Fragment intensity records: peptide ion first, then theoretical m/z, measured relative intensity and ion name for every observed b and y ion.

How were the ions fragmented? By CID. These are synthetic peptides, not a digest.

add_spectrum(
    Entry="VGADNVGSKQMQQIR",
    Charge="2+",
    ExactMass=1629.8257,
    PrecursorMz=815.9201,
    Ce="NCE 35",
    mz_values=[288.203, 343.161, 414.714, 416.262, 457.204, 466.261, 509.777, 538.287, 544.320, 556.273, 587.822, 608.293, 613.294, 644.843, 672.322, 675.361, 700.326, 702.357, 728.864, 737.875, 766.386, 803.419, 828.421, 931.514, 956.480, 1018.546, 1075.568, 1087.520, 1174.636, 1215.579, 1288.679, 1343.637, 1456.721, 1474.743],
    intensity_values=[343, 29, 71, 86, 43, 43, 71, 129, 200, 86, 157, 57, 157, 914, 57, 300, 129, 771, 129, 428, 357, 286, 29, 243, 86, 257, 1000, 57, 157, 29, 43, 29, 214, 43],
    label=["y2+", "b4+", "b9++", "y3+", "b5+", "y7++", "y8++", "y9++", "y4+", "b6+", "y10++", "b12++", "b7+", "y11++", "b13++", "y5+", "b8+", "y12++", "b14++", "y13++", "y14++", "y6+", "b9+", "y7+", "b10+", "y8+", "y9+", "b11+", "y10+", "b12+", "y11+", "b13+", "b14+", "y13+"]
)

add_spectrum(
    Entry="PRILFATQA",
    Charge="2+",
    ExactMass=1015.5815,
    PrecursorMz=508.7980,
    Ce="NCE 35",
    mz_values=[218.114, 254.161, 314.202, 319.161, 349.721, 367.245, 390.198, 400.245, 460.272, 464.274, 480.329, 537.267, 627.398, 650.351, 698.435, 763.435, 799.482, 927.541],
    intensity_values=[170, 70, 30, 220, 70, 140, 160, 290, 70, 920, 1000, 260, 560, 130, 790, 50, 580, 20],
    label=["y2+", "b2+", "b5++", "y3+", "b6++", "b3+", "y4+", "b7++", "y8++", "b8++", "b4+", "y5+", "b5+", "y6+", "b6+", "y7+", "b7+", "b8+"]
)

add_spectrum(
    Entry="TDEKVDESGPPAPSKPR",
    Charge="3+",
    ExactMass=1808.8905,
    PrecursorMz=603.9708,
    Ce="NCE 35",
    mz_values=[217.082, 272.172, 292.679, 328.198, 346.124, 376.724, 400.267, 425.251, 452.698, 453.761, 474.219, 481.209, 487.299, 497.277, 529.735, 561.799, 573.288, 578.262, 584.352, 619.312, 655.389, 668.846, 688.315, 705.823, 732.894, 752.441, 797.415, 817.357, 818.397, 849.494, 854.929, 904.389, 906.516, 961.411, 993.548, 1058.464, 1226.554],
    intensity_values=[50, 70, 260, 20, 60, 90, 40, 790, 10, 220, 40, 30, 100, 340, 160, 200, 110, 70, 1000, 230, 160, 410, 110, 10, 130, 950, 250, 150, 30, 70, 30, 60, 20, 440, 30, 10, 60],
    label=["b2+", "y2+", "y5++", "y6++", "b3+", "y7++", "y3+", "y8++", "b8++", "y9++", "b4+", "b9++", "y4+", "y10++", "b10++", "y11++", "b5+", "b11++", "y5+", "y12++", "y6+", "y13++", "b6+", "b14++", "y14++", "y7+", "y15++", "b7+", "b16++", "y8+", "y16++", "b8+", "y9+", "b9+", "y10+", "b10+", "b12+"]
)

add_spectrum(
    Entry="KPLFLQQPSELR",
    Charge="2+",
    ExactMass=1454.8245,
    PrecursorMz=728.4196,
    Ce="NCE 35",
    mz_values=[226.155, 288.203, 339.239, 365.198, 417.246, 429.227, 476.784, 485.769, 486.307, 504.278, 520.300, 559.304, 584.822, 599.392, 601.330, 615.846, 641.364, 664.372, 855.509, 857.448, 952.561, 970.532, 1039.594, 1117.600, 1168.636, 1230.684, 1281.720, 1327.737],
    intensity_values=[80, 125, 102, 11, 34, 11, 11, 45, 170, 57, 23, 23, 45, 330, 966, 114, 57, 1000, 409, 534, 45, 614, 23, 739, 159, 386, 114, 295],
    label=["b2+", "y2+", "b3+", "y6++", "y3+", "y7++", "b8++", "y8++", "b4+", "y4+", "b9++", "y9++", "b10++", "b5+", "y5+", "y10++", "b11++", "y11++", "b7+", "y7+", "b8+", "y8+", "b9+", "y9+", "b10+", "y10+", "b11+", "y11+"]
)

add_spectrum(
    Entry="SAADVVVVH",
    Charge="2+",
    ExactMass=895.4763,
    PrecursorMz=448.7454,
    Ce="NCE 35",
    mz_values=[156.077, 159.076, 230.114, 255.145, 276.679, 345.140, 354.214, 369.711, 405.229, 453.282, 543.277, 552.350, 642.346, 667.377, 738.414, 741.414],
    intensity_values=[230, 290, 160, 170, 20, 240, 340, 150, 30, 60, 200, 320, 50, 440, 1000, 140],
    label=["y1+", "b2+", "b3+", "y2+", "y5++", "b4+", "y3+", "y7++", "y8++", "y4+", "b6+", "y5+", "b7+", "y6+", "y7+", "b8+"]
)

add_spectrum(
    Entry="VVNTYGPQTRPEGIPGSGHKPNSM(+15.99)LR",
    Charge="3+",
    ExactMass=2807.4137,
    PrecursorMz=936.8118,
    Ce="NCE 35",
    mz_values=[414.235, 558.793, 571.790, 577.298, 634.320, 648.828, 733.366, 733.880, 756.894, 798.402, 833.931, 846.928, 859.431, 861.461, 905.958, 924.979, 960.479, 974.487, 975.502, 998.520, 1038.535, 1039.532, 1055.542, 1087.061, 1088.058, 1116.580, 1198.100, 1199.595, 1248.624, 1296.648, 1305.646, 1317.658, 1342.675, 1512.781, 1810.908],
    intensity_values=[24, 73, 24, 24, 24, 415, 683, 293, 24, 49, 49, 73, 49, 146, 49, 146, 73, 146, 195, 24, 780, 244, 122, 49, 415, 1000, 463, 195, 195, 268, 342, 49, 122, 390, 24],
    label=["b4+", "b10++", "y10++", "b5+", "b6+", "y12++", "y6+", "y14++", "b14++", "y15++", "b16++", "y16++", "b8+", "y7+", "b18++", "y17++", "b9+", "b19++", "y18++", "y8+", "b20++", "y19++", "y9+", "b21++", "y20++", "b10+", "y22++", "y11+", "y23++", "y12+", "y24++", "b25++", "b12+", "b14+", "b18+"]
)

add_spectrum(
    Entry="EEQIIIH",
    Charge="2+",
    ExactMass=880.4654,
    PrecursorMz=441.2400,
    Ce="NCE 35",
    mz_values=[156.077, 259.092, 269.161, 312.197, 376.719, 382.245, 387.151, 495.329, 500.235, 623.388],
    intensity_values=[50, 30, 550, 90, 10, 1000, 20, 180, 10, 50],
    label=["y1+", "b2+", "y2+", "y5++", "y6++", "y3+", "b3+", "y4+", "b4+", "y5+"]
)

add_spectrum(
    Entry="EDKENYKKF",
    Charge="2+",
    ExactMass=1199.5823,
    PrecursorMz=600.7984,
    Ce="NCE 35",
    mz_values=[294.181, 373.172, 390.164, 414.716, 422.276, 454.211, 478.764, 502.214, 518.259, 536.277, 585.340, 616.257, 699.382, 779.321, 828.425, 907.416, 956.520, 1071.547],
    intensity_values=[337, 11, 43, 22, 87, 43, 1000, 22, 848, 391, 98, 22, 130, 54, 130, 239, 33, 22],
    label=["y2+", "b3+", "b6++", "y6++", "y3+", "b7++", "y7++", "b4+", "b8++", "y8++", "y4+", "b5+", "y5+", "b6+", "y6+", "b7+", "y7+", "y8+"]
)

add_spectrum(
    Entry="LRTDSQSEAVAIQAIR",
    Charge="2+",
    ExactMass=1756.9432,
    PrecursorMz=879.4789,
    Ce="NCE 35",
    mz_values=[270.192, 288.203, 359.240, 371.240, 421.266, 459.220, 485.788, 486.267, 487.299, 494.738, 529.304, 544.273, 573.299, 579.791, 593.333, 600.383, 636.333, 671.420, 694.362, 700.362, 701.358, 735.881, 744.886, 770.488, 788.390, 792.423, 822.937, 841.525, 917.432, 970.568, 988.469, 1057.600, 1087.538, 1158.575, 1185.659, 1271.659, 1272.691, 1387.718, 1399.718, 1470.755, 1488.765, 1583.839],
    intensity_values=[24, 24, 47, 35, 24, 47, 24, 694, 200, 35, 24, 24, 47, 24, 24, 94, 82, 224, 35, 59, 71, 47, 35, 153, 106, 82, 71, 424, 212, 177, 118, 224, 200, 235, 247, 141, 1000, 82, 118, 94, 165, 153],
    label=["b2+", "y2+", "y3+", "b3+", "y8++", "b8++", "y9++", "b4+", "y4+", "b9++", "y10++", "b10++", "b5+", "b11++", "y11++", "y5+", "b12++", "y6+", "y13++", "b13++", "b6+", "b14++", "y14++", "y7+", "b7+", "b15++", "y15++", "y8+", "b8+", "y9+", "b9+", "y10+", "b10+", "b11+", "y11+", "b12+", "y12+", "y13+", "b13+", "b14+", "y14+", "b15+"]
)

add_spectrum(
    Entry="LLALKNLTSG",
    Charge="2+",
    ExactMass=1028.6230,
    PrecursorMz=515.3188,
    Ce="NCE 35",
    mz_values=[163.071, 227.175, 264.119, 298.213, 383.763, 402.235, 411.297, 434.287, 458.777, 477.803, 491.246, 539.392, 619.341, 732.425, 766.519, 803.462, 867.566, 916.546],
    intensity_values=[70, 260, 50, 140, 40, 60, 110, 70, 120, 140, 120, 20, 230, 170, 140, 1000, 330, 20],
    label=["y2+", "b2+", "y3+", "b3+", "b7++", "y8++", "b4+", "b8++", "y9++", "b9++", "y5+", "b5+", "y6+", "y7+", "b7+", "y8+", "b8+", "y9+"]
)

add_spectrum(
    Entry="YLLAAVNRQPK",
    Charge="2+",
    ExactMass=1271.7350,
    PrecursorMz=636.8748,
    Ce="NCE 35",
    mz_values=[244.166, 277.155, 321.688, 371.222, 372.224, 390.239, 406.741, 442.259, 451.266, 461.276, 498.801, 515.296, 528.325, 532.313, 555.343, 563.822, 642.368, 741.437, 745.424, 812.474, 883.511, 901.525, 996.595, 1029.584, 1109.679, 1126.637],
    intensity_values=[290, 430, 20, 80, 80, 190, 140, 370, 30, 130, 1000, 160, 190, 180, 430, 130, 200, 720, 50, 860, 870, 200, 480, 840, 10, 110],
    label=["y2+", "b2+", "y5++", "y6++", "y3+", "b3+", "y7++", "y8++", "b8++", "b4+", "y9++", "b9++", "y4+", "b5+", "y10++", "b10++", "y5+", "y6+", "b7+", "y7+", "y8+", "b8+", "y9+", "b9+", "y10+", "b10+"]
)

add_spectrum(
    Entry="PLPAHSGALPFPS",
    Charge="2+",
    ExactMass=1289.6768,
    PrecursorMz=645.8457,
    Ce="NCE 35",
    mz_values=[203.103, 211.144, 350.171, 379.234, 447.224, 471.264, 492.251, 516.293, 540.777, 544.798, 560.308, 593.324, 597.319, 603.325, 631.345, 688.366, 731.383, 775.398, 844.468, 912.457, 941.520, 1080.547, 1088.589],
    intensity_values=[320, 80, 50, 10, 430, 40, 10, 100, 450, 270, 220, 210, 120, 70, 130, 40, 220, 90, 1000, 100, 70, 650, 840],
    label=["y2+", "b2+", "y3+", "b4+", "y4+", "b10++", "y10++", "b5+", "y11++", "b11++", "y5+", "b12++", "y12++", "b6+", "y6+", "y7+", "b8+", "y8+", "b9+", "y9+", "b10+", "y11+", "b11+"]
)